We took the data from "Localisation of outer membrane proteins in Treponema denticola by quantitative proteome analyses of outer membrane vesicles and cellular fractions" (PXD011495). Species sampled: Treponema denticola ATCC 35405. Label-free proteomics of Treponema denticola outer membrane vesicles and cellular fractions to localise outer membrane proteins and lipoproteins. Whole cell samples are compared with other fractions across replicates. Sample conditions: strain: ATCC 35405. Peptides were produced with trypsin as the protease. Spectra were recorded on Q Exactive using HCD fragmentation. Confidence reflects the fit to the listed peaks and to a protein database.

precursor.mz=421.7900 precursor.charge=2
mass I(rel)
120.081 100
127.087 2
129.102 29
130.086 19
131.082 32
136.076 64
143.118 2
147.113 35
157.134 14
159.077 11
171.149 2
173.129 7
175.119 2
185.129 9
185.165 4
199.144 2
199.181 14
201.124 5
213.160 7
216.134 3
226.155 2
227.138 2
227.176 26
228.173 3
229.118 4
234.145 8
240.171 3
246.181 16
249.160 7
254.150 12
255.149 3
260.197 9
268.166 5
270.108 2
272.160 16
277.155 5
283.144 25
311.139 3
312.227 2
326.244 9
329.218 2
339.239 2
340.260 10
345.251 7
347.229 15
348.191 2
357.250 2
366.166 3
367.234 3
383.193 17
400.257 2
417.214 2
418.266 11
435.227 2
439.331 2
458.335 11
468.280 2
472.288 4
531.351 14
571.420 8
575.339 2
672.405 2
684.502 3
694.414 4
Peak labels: 129.102 y1-H2O, 130.086 y1-NH3, 131.082 a2, 147.113 y1, 159.077 b2, 228.173 y2-H2O, 246.181 y2, 254.150 b3-H2O, 272.160 b3, 312.227 internal LVV, 326.244 internal ILV, 340.260 internal IIL, 345.251 y3, 367.234 b4-H2O, 439.331 internal IILV, 458.335 y4, 571.420 y5, 684.502 y6
First choice: SAIILVVK [99%]
Modified residues: none
Chemical formula: C40H75N9O10
Theoretical neutral mass: 841.5637 Da
Error: +2.1 ppm
Share of listed intensity explained: 35%
Backbone bonds with an ion: 6 of 7
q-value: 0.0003
From protein: Amino acid ABC transporter, amino acid-binding protein, putative (TDE_2092, Q73KX5)
Location: 135-142